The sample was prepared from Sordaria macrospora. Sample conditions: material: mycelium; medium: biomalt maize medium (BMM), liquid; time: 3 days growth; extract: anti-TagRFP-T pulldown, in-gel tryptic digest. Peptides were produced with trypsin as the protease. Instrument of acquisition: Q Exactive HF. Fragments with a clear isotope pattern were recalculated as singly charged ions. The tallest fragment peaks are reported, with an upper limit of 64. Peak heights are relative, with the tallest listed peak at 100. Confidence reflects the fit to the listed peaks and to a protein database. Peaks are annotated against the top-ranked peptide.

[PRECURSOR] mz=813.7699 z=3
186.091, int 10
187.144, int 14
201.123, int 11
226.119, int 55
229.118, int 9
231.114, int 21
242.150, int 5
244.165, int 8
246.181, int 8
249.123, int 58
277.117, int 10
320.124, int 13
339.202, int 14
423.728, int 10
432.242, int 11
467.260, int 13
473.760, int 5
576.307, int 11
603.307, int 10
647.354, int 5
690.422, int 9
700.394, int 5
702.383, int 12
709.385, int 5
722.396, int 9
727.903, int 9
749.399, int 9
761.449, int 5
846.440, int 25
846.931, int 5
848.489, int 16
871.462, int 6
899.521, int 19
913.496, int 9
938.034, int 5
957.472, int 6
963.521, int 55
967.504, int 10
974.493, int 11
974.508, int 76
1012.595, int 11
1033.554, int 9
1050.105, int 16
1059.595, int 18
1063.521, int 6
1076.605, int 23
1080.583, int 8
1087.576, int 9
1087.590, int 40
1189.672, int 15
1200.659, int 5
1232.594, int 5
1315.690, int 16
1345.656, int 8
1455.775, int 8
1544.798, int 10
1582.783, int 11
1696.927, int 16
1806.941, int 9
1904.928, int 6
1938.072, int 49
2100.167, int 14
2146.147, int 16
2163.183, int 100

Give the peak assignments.
  246.181 y2 +VK
  690.422 y6
  761.449 y7 +A
  848.489 y8 +S
  963.521 y9 +D
  1076.605 y10 +I
  1189.672 y11 +L
  727.903 y13^2 +HQ
  1696.927 y15 +LE
  1938.072 y17 +LQ
  2163.183 y19 +PQ
  277.117 b2 +EF
  899.521 y9-CH4SO
  1012.595 y10-CH4SO
  2146.147 y19-NH3
  1232.594 b10-H2O
  249.123 a2
  201.123 ID-CO internal
  226.119 PQ internal
  229.118 ID internal
  242.150 QL internal
  339.202 PQL internal
  467.260 PQLQ internal
  709.385 PQLQLE internal

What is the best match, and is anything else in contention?
EFPQLQLEHQLIDSAAM(ox)LLVK
Match confidence: 99%

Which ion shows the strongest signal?
The ion y19 gives the peak at m/z 2163.183; it corresponds to the last 19 residues (PQLQLEHQLIDSAAMLLVK), charge 1+.

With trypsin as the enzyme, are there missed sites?
No.